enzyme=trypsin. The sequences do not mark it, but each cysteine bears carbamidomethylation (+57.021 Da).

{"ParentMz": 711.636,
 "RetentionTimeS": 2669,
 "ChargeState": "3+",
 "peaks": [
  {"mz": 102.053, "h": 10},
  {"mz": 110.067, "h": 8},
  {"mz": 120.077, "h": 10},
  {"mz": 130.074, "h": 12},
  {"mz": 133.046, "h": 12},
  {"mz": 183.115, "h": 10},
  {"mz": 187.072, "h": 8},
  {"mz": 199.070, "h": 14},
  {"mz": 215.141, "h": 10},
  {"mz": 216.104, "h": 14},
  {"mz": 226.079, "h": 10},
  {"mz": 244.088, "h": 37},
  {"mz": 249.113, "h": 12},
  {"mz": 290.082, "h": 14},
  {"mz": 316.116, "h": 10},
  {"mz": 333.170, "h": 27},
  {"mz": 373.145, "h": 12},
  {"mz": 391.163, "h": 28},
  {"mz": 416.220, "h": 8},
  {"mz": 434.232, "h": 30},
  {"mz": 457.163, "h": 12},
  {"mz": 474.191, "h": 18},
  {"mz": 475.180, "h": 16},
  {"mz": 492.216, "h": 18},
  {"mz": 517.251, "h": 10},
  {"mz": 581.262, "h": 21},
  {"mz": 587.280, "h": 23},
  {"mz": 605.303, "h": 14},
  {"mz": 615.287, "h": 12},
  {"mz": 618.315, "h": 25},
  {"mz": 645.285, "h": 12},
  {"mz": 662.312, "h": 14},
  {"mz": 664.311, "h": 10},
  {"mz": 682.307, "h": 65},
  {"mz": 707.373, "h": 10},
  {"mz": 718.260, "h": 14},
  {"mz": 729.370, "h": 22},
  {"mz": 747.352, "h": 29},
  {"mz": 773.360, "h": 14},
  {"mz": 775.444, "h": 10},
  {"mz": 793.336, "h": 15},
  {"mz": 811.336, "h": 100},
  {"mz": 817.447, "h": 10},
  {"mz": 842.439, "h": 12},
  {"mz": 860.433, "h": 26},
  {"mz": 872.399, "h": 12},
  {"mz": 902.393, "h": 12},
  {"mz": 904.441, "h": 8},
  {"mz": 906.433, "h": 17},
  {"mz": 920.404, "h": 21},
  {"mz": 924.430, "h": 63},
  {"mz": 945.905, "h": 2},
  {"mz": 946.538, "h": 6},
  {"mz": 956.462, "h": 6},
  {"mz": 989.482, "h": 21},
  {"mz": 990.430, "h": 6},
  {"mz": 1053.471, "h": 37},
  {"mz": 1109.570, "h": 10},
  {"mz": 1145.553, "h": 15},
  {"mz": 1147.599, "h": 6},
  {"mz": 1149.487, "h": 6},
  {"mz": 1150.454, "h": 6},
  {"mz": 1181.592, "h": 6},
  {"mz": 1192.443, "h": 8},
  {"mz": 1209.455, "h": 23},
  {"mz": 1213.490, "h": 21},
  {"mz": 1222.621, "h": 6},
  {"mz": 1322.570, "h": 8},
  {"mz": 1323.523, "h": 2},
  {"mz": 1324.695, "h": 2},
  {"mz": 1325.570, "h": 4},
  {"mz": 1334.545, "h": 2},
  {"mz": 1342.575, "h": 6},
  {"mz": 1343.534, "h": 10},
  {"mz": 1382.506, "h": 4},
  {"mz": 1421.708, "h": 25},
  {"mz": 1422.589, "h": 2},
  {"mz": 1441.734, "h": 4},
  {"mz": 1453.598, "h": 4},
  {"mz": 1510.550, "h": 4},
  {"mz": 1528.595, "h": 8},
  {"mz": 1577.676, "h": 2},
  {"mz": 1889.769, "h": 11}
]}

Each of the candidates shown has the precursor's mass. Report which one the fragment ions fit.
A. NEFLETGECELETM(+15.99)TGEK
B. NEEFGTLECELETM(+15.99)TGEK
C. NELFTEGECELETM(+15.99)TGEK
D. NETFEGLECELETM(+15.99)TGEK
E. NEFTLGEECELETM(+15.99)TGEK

It's E: NEFTLGEECELETM(+15.99)TGEK. Matched fragment ions of the b and y series: 15 for A, 15 for B, 16 for C, 15 for D and 19 for E.

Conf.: confident, 99%
Fragment annotation:
102.053,imm(E)
187.072,int. GE
215.141,int. TL
216.104,a2
226.079,b2-H2O
244.088,b2
290.082,int. EC
316.116,int. GEE
333.170,y3
373.145,b3-H2O
391.163,b3
416.220,y4-H2O
434.232,y4
474.191,b4-H2O
475.180,b4-NH3
492.216,b4
517.251,y5-CH4SO
581.262,y5
587.280,b5-H2O
605.303,b5
618.315,y6-CH4SO
645.285,b6-NH3
662.312,b6
664.311,y6-H2O
682.307,y6
747.352,y7-CH4SO
773.360,b7-H2O
793.336,y7-H2O
811.336,y7
860.433,y8-CH4SO
902.393,b8-H2O
906.433,y8-H2O
920.404,b8
924.430,y8
989.482,y9-CH4SO
1053.471,y9
1192.443,b10-NH3
1209.455,b10
1213.490,y10
1322.570,b11
1325.570,y11-NH3
1342.575,y11
1453.598,y12-H2O
1510.550,y13-H2O
1528.595,y13
1577.676,y14-CH4SO
1889.769,y16